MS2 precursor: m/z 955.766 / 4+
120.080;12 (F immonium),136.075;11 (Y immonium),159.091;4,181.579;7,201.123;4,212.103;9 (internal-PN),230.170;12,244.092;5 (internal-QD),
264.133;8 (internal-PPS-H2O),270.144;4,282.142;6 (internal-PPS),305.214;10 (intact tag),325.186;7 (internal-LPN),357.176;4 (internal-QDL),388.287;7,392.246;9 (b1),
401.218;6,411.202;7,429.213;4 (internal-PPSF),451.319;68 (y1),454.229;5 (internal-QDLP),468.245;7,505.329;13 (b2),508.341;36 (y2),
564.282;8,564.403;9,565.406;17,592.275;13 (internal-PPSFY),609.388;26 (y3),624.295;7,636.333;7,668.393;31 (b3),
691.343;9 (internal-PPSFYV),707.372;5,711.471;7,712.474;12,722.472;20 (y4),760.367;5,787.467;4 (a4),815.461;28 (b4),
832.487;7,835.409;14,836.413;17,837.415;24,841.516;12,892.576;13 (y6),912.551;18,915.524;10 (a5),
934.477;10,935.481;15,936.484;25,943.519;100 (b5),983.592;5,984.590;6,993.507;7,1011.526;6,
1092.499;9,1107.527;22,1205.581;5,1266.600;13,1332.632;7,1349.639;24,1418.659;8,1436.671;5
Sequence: (+304.21)-SIYFQPPSFYVSAQDLPNIENGGVAVLTGK(+304.21) - 0.90
Modified residues: a TMTpro tag on the N-terminus and a TMTpro tag on K30
Monoisotopic mass: 3819.0380 Da
Explained intensity: 54%
Cleavages seen: 10 of 29
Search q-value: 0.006
Organism: Mus musculus
Precursor neutral mass: 3819.035 Da

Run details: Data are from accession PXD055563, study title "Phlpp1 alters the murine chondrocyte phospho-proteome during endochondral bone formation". Material from Mus musculus was analysed. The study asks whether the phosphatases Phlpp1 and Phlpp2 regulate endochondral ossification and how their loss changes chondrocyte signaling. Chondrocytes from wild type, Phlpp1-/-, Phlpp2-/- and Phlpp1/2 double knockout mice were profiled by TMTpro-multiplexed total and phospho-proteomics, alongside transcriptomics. Sample conditions: material: chondrocytes; extract: total protein (unenriched); fraction: 03. Protein digestion was performed with trypsin. Tandem mass spectra were obtained on Orbitrap Fusion Lumos.